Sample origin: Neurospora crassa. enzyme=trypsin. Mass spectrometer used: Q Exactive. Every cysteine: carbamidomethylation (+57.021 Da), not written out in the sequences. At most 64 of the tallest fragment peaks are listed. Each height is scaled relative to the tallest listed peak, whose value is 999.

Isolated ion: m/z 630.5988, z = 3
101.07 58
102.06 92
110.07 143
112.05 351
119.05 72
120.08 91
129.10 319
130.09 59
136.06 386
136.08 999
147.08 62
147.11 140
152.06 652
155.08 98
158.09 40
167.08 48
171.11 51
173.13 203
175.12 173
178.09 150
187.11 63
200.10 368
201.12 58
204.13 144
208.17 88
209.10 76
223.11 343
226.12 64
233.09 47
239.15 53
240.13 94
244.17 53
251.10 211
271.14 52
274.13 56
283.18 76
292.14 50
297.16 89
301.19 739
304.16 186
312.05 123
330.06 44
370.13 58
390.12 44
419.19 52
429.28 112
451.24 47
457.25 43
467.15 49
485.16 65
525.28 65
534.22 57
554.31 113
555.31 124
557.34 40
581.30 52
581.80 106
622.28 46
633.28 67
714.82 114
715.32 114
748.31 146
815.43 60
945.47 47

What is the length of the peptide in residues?
The peptide is 17 residues long.

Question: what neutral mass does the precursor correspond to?
Using (m/z − 1.00728) × 3, the mass is 1888.775 Da.

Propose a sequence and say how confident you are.
YSIGGAS[Phospho]DDEEEQKPGK - 99%

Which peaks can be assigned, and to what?
m/z 101.07: immonium Q
m/z 102.06: immonium E
m/z 129.10: y1-H2O
m/z 130.09: y1-NH3
m/z 136.08: immonium Y
m/z 147.11: y1
m/z 187.11: y2-NH3
m/z 204.13: y2
m/z 223.11: a2
m/z 233.09: b2-H2O
m/z 251.10: b2
m/z 283.18: y3-H2O
m/z 301.19: y3
m/z 429.28: y4
m/z 557.34: y5
m/z 622.28: y11-H3PO4++
m/z 714.82: y14-H3PO4++
m/z 715.32: y14-H3PO4++ M+1
m/z 815.43: y7

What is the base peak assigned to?
The annotation at m/z 136.08 is immonium Y, which stands for the immonium ion of tyrosine.

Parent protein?
Pheromone-processing carboxypeptidase kex1 (kex1, Q1K722), residues 632 to 648.

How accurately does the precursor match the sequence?
The theoretical m/z is 630.5982, which gives an error of +0.9 ppm.

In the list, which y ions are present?
y1, y2, y3, y4, y5 and y7.